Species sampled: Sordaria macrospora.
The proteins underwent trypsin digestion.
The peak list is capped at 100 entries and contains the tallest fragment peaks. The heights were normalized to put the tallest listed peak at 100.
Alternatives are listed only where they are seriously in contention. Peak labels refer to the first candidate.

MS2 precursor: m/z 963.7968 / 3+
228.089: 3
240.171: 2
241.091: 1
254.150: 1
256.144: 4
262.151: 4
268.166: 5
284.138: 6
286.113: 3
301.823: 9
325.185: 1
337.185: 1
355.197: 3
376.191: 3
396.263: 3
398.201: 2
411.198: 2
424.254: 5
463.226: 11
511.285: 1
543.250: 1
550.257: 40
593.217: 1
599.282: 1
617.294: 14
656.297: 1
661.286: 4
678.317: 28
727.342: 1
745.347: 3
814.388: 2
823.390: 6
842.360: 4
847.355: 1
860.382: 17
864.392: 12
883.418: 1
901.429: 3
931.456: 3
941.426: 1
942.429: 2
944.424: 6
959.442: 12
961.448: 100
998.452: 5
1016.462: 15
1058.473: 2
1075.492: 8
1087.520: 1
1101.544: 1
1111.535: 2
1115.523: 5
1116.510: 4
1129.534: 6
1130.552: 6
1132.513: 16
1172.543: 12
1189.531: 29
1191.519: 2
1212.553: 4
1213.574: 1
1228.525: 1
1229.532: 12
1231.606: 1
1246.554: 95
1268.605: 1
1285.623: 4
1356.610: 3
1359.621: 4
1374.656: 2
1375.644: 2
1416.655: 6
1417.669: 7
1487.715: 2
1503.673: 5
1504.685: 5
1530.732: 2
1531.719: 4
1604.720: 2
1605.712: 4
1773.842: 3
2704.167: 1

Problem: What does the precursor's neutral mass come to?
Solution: 2888.369 Da, the result of (m/z minus 1.00728) times 3.

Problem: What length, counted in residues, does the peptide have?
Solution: Number of residues: 30.

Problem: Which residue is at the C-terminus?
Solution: R = arginine.

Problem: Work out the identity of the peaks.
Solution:
y2 +SR 262.151
y3 +N 376.191
y4 +S 463.226
y5 +S 550.257
y6 +Q 678.317
y7 +W 864.392
y8 +P 961.448
y9 +N 1075.492
y10 +G 1132.513
y11 +G 1189.531
y12 +G 1246.554
y13 +I 1359.621
y14 +G 1416.655
y15 +S 1503.673
y16 +T 1604.720
y23²⁺ 1116.510
b3 +GVP 254.150
b5 +GL 424.254
b6 +S 511.285
b10 901.429
b11 +D 1016.462
b12 +V 1115.523
b13 +G 1172.543
b14 +L 1285.623
b17 +TSG 1530.732
y6-NH3 661.286
y7-NH3 847.355
y8-NH3 944.424
y9-NH3 1058.473
y12-H2O 1228.525
y12-NH3 1229.532
b10-H2O 883.418
b11-H2O 998.452
internal-PW-CO 256.144
internal-PGL 268.166
internal-PW 284.138
internal-GGGN 286.113
internal-PGLS 355.197
internal-PGLSFD 617.294
y14 isotope 1417.669
y15 isotope 1504.685

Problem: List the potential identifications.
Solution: GVPGLSFDGADVGLTSGIGGGNPWQSSNSR [99%]

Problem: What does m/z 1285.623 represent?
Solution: m/z 1285.623: b14, the first 14 residues (GVPGLSFDGADVGL), charge 1+.

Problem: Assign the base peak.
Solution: The annotation at m/z 961.448 is y8, which stands for the last 8 residues (PWQSSNSR), charge 1+.